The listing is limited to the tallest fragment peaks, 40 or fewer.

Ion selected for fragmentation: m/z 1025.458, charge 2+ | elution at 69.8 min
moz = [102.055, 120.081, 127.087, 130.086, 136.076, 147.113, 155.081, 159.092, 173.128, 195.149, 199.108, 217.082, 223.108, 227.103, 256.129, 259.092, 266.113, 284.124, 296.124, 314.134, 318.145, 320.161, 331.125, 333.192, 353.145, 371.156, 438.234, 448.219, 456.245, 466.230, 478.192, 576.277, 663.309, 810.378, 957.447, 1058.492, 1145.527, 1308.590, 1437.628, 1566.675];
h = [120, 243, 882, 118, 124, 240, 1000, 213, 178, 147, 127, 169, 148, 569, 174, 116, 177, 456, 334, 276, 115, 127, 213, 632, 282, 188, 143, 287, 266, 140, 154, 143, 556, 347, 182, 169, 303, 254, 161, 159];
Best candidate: GPESLEEYSTFFSQDWK
Posterior probability: 99%
Alternative assignments: none in contention
Mods: none; Formula: C94H128N20O32; Explained intensity: 89%; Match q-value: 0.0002; Measured neutral mass: 2048.901 Da
What each peak is: {"102.055": "imm. E", "120.081": "imm. F", "127.087": "a2", "130.086": "y1-NH3", "136.076": "imm. Y", "147.113": "y1", "155.081": "b2", "159.092": "imm. W", "199.108": "internal PE-CO", "217.082": "internal ES", "227.103": "internal PE", "256.129": "a3", "259.092": "internal EE", "266.113": "b3-H2O", "284.124": "b3", "296.124": "internal PES-H2O", "314.134": "internal PES", "331.125": "internal SQD", "333.192": "y2", "353.145": "b4-H2O", "371.156": "b4", "448.219": "y3", "466.230": "b5-H2O", "478.192": "internal FSQD", "576.277": "y4", "663.309": "y5", "810.378": "y6", "957.447": "y7", "1058.492": "y8", "1145.527": "y9", "1308.590": "y10", "1437.628": "y11", "1566.675": "y12"}

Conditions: The analysed material came from Synechococcus elongatus PCC 7942 = FACHB-805. Sample details: strain: PCC 7942; material: isolated thylakoid membranes; genotype: wild type; medium: BG11; treatment: growth light (40 µmol photons m-2 s-1); time: 14 days. Cleaved with trypsin. Analysis was carried out on Q Exactive.